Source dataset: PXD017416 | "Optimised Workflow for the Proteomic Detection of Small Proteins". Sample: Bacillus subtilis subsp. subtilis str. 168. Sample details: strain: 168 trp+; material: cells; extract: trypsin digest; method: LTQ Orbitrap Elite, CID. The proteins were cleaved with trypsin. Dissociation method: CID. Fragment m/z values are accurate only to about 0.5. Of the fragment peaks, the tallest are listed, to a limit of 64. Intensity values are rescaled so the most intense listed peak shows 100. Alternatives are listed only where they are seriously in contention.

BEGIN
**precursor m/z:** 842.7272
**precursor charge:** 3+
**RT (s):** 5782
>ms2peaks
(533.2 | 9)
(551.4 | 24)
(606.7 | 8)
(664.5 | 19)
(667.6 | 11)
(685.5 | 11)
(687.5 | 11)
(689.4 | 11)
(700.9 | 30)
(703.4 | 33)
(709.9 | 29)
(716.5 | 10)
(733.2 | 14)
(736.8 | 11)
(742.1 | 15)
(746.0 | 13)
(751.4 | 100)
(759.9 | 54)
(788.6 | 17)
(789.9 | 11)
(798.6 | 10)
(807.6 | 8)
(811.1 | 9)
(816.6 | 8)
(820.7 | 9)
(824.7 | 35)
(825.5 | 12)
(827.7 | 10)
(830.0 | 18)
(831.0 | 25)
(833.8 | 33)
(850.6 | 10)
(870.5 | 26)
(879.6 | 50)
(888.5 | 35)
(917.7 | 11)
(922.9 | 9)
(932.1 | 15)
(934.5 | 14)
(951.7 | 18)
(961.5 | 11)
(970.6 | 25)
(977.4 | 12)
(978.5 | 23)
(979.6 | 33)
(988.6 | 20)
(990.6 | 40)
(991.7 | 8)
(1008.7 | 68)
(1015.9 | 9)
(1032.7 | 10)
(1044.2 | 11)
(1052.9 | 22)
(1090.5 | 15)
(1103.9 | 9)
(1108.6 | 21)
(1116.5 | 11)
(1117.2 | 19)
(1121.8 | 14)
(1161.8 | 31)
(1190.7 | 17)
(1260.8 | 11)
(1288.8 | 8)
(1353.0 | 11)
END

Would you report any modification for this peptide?
Yes, this peptide has carbamidomethylation on C1 and carbamidomethylation on C4.

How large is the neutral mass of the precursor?
Take the m/z, subtract 1.00728, multiply what remains by 3, and you get 2525.160 Da.

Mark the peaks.
y_9 at 1008.7, b_13(2+) at 759.9, b_16-H2O(2+) at 879.6, y_9-H2O or y_18-H2O(2+) at 990.6, b_16(2+) at 888.5, b_18-H2O(2+) at 979.6, b_12(2+) at 703.4, y_13(2+) at 709.9, y_4 at 551.4, b_9 at 1108.6, b_18(2+) at 988.6, y_5 at 664.5, b_20(2+) at 1117.2, y_8 at 951.7, b_15-H2O(2+) at 830.0, b_21(2+) at 1190.7, b_9-H2O at 1090.5, b_17(2+) at 932.1, b_7 at 934.5, y_10 at 1121.8, y_7 at 850.6

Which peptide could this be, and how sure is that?
* C[+57.0215]AHC[+57.0215]YLESSPEALGTVSIEQFK - 99%